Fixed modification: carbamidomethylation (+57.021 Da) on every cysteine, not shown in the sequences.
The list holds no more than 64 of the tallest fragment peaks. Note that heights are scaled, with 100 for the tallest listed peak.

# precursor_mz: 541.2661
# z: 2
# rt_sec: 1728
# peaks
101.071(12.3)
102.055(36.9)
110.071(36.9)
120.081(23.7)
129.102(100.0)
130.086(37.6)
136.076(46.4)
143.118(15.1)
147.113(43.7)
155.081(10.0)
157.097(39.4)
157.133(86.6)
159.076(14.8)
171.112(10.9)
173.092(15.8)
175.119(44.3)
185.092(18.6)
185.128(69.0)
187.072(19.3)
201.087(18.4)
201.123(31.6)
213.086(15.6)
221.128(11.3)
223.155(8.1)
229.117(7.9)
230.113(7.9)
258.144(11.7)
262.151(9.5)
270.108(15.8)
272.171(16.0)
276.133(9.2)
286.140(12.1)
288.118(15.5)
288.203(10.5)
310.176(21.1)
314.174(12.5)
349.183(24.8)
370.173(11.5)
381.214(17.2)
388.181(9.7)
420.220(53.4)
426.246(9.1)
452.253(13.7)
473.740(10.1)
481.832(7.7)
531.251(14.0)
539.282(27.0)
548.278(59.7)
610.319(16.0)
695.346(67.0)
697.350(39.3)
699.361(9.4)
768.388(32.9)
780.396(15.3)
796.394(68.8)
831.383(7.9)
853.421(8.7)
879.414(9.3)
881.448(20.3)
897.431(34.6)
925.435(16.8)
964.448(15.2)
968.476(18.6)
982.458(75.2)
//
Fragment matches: 175.119 -> y1 +R, 262.151 -> y2 +S, 349.183 -> y3 +S, 420.220 -> y4 +A, 548.278 -> y5 +Q, 695.346 -> y6 +F, 796.394 -> y7 +T, 925.435 -> y8 +E, 982.458 -> y9 +G, 157.097 -> b2 +VG, 286.140 -> b3 +E, 531.251 -> y5-NH3, 964.448 -> y9-H2O, 129.102 -> a2, 258.144 -> a3, 270.108 -> int(GET-H2O), 288.118 -> int(GET), 101.071 -> Q immonium, 102.055 -> E immonium, 120.081 -> F immonium
Sequence: VGETFQASSR
ID confidence: 99%
Competing matches: n/a
Formula: C45H72N14O17; Calculated mass: 1080.5200 Da; Precursor mass error: -2.2 ppm; Matched intensity: 44%; Bond coverage: 9 of 9; Order not shown by the fragments: none

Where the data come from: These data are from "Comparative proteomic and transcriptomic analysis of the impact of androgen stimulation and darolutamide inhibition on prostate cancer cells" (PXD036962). Biological source: Homo sapiens. Sample conditions: strain: VCaP; material: prostate cancer cell line. The sample was digested using trypsin. Data were collected with HCD fragmentation on Q Exactive Plus.